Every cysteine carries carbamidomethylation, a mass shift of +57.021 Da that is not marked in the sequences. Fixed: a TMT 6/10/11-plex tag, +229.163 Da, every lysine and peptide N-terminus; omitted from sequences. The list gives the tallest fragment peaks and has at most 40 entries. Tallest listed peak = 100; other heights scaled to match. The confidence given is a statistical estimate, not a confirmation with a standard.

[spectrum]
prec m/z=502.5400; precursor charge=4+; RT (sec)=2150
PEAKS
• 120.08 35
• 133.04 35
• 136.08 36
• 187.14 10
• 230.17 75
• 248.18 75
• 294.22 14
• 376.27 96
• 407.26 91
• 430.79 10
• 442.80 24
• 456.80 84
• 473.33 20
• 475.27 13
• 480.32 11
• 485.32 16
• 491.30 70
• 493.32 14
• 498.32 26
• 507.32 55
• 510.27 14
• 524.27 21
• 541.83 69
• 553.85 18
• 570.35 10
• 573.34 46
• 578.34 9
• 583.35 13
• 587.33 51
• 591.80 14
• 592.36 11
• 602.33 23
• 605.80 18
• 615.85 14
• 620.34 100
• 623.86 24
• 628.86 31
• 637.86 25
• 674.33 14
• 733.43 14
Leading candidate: KPEVTCTLEDK (confidence 0.99)
Mods: only the fixed ones
Calculated monoisotopic mass: 2006.1327 Da
Mass error: -0.9 ppm
Share of listed intensity explained: 59%
Bonds covered: 9 of 10
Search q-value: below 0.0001
Protein match: Transcription elongation factor A protein-like 4 (TCEAL4, Q96EI5)
Residues the ladder does not order: P2-E3
Annotated peaks: Imm-C(cam) 133.04 | cleaved tag 230.17 | b(1)++ 294.22 | y(1)+ 376.27 | b(3)++ 407.26 | b(4)++ 456.80 | y(2)+ 491.30 | b(5)-H2O++ 498.32 | b(5)++ 507.32 | b(6)++ 587.33 | y(3)-H2O+ 602.33 | y(3)+ 620.34 | b(7)-H2O++ 628.86 | b(7)++ 637.86 | y(4)+ 733.43

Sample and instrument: Biological source: Homo sapiens. Experimental condition: strain: SaOS-2; material: osteosarcoma cells; tmt mix: MST4 overexpression and empty vector control, three replicates each. The peptides result from digestion with trypsin. Measured on Orbitrap Fusion (HCD).